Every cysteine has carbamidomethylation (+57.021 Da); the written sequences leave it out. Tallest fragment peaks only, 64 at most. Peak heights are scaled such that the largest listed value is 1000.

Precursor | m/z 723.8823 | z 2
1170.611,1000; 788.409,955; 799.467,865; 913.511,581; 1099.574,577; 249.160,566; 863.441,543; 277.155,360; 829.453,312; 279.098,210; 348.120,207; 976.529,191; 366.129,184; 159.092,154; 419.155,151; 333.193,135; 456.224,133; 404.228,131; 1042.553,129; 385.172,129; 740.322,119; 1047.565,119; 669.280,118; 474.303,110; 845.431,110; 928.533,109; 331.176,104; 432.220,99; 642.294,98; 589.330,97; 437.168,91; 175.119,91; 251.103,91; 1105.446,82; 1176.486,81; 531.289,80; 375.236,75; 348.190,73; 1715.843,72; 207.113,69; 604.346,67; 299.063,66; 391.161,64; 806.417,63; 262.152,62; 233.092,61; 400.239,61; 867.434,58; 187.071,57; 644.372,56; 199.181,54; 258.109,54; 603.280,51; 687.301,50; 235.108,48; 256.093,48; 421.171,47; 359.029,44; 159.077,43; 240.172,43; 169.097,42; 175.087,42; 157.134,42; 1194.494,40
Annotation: 175.119 y(1) +R, 262.152 y(2) +S, 375.236 y(3) +L, 474.303 y(4) +V, 589.330 y(5) +D, 799.467 y(7) +PL, 400.239 y(7)(2+), 913.511 y(8) +N, 1042.553 y(9) +E, 1099.574 y(10) +G, 1170.611 y(11) +A, 277.155 b(2) +LY, 348.190 b(3) +A, 249.160 a(2), 159.077 int GE-CO, 187.071 int GE, 207.113 int YA-CO, 235.108 int YA, 258.109 int AGE, 421.171 int YAGE
Potential peptides:
- LYAGENPLDVLSR, probability 0.99
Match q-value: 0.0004 | Measured neutral mass: 1445.750 Da

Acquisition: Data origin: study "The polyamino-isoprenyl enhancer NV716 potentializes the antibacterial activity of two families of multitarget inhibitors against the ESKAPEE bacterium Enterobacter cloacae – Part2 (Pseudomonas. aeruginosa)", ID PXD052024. The sample is from Pseudomonas aeruginosa BWHPSA046. Recorded for this sample: strain: PAO1; material: total cell lysate; extract: streptavidin enrichment of desthiobiotin-clicked proteins. Peptides were produced with trypsin as the protease. MS used: Q Exactive Plus. Peaks come from MaxQuant's processed lists, in which most multiply charged fragments are given as 1+.